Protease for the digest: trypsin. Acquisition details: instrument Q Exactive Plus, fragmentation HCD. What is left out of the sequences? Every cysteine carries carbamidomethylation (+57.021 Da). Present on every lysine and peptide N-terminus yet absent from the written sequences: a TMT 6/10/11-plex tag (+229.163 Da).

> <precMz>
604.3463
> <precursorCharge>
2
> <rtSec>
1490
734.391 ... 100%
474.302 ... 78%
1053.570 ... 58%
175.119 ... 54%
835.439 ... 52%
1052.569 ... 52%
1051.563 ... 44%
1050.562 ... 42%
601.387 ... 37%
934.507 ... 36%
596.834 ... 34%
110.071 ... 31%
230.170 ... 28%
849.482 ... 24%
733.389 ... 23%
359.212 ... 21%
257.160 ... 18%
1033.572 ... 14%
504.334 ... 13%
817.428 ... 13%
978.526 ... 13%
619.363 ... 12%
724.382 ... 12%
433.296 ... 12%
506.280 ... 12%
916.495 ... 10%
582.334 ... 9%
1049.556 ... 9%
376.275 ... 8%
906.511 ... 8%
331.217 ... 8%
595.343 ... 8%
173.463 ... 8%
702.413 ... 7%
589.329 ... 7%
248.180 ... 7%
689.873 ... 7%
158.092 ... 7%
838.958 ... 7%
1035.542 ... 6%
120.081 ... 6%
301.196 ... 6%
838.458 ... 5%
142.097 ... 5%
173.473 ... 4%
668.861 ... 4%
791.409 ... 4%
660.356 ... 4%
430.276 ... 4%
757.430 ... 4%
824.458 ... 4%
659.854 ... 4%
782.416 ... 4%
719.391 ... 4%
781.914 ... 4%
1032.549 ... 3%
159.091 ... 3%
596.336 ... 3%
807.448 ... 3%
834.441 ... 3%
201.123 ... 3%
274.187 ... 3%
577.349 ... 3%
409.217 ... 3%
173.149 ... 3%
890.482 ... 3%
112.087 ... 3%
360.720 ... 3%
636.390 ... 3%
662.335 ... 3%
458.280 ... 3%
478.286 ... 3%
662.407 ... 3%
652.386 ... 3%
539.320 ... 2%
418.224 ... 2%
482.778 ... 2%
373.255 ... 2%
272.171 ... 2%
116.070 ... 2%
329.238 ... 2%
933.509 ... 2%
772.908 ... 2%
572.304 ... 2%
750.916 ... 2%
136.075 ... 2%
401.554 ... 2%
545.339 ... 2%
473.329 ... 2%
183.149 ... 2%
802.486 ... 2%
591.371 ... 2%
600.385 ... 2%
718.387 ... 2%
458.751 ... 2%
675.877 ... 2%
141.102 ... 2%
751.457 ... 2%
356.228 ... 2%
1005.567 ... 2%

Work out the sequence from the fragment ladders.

The precursor m/z of 604.3463 at charge 2+ translates to a neutral mass of 1206.678 Da.

y ions read from the C-terminal end; the starting point is water plus a proton (19.018):
y1 175.119: +156.101 = R
y2 274.187: +99.068 = V
y3 373.255: +99.068 = V
y4 474.302: +101.047 = T
y5 589.329: +115.027 = D
y6 702.413: +113.084 = L/I
y7 849.482: +147.069 = F
Subtract the last y ion from the whole peptide (MH+): 358.20 = E with the terminal +229.16

b-ion series, N-terminus onward, starting at 1.007 (a proton):
b1 359.212: +358.205 = E with the terminal +229.16
b2 506.280: +147.068 = F
b3 619.363: +113.083 = L/I
b4 734.391: +115.028 = D
b5 835.439: +101.048 = T
b6 934.507: +99.068 = V
b7 1033.572: +99.065 = V
Remainder from the last b ion to MH+ minus water: 156.10 = R

EFLDTVVR, calculated mass 1206.681 Da, is the peptide that was matched. The ladders do not distinguish L from I.

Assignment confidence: 0.99
Assignments:
y1 175.119
y2 274.187
y3 373.255
y4 474.302
y5 589.329
y6 702.413
y7 849.482
b1 359.212
b2 506.280
b3 619.363
b4 734.391
b5 835.439
b6 934.507
b7 1033.572
y1-NH3 158.092
y2-NH3 257.160
y3-NH3 356.228
y5-NH3 572.304
b5-H2O 817.428
b6-H2O 916.495
a1 331.217
a2 478.286
a3 591.371
a5 807.448
a6 906.511
precursor-H2O(2+) 595.343
internal TV 201.123
imm R-NH3 112.087
imm F 120.081
cleaved tag 230.170